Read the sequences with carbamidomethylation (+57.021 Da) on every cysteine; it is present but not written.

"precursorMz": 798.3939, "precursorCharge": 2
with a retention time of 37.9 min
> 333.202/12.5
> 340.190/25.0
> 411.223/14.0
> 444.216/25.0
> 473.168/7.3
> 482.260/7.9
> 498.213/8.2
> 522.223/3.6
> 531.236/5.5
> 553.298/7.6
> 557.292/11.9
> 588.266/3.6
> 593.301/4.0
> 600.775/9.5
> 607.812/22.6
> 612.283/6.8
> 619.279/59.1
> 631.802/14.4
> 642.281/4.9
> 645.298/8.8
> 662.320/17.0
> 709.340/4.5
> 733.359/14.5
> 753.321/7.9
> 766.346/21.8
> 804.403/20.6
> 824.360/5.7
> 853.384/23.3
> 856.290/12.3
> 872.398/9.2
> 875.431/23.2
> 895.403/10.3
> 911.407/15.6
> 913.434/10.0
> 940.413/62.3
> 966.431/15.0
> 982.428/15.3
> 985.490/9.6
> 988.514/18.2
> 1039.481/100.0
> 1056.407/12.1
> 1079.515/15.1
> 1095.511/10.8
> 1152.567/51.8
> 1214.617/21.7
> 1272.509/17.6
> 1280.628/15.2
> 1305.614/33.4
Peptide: DSIQIVSSFPDMEK (highly likely)
Monoisotopic mass: 1594.7549 Da
Bond coverage: 8 of 13
Observed mass: 1594.773 Da
Labelled peaks:
  444.216 b4
  522.223 y4
  557.292 b5
  619.279 y5
  631.802 y11-H2O++
  766.346 y6
  853.384 y7
  940.413 y8
  1039.481 y9
  1152.567 y10
  1280.628 y11

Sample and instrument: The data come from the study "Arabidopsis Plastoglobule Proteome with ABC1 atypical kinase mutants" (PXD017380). Organism: Arabidopsis thaliana. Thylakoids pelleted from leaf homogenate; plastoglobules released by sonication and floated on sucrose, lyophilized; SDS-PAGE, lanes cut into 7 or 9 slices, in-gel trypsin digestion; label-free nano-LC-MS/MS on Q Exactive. Recorded for this sample: strain: Col-0; time: 2.5 weeks growth; medium: soil, 16 hour photoperiod. The digestion used trypsin. Data were collected on Q Exactive.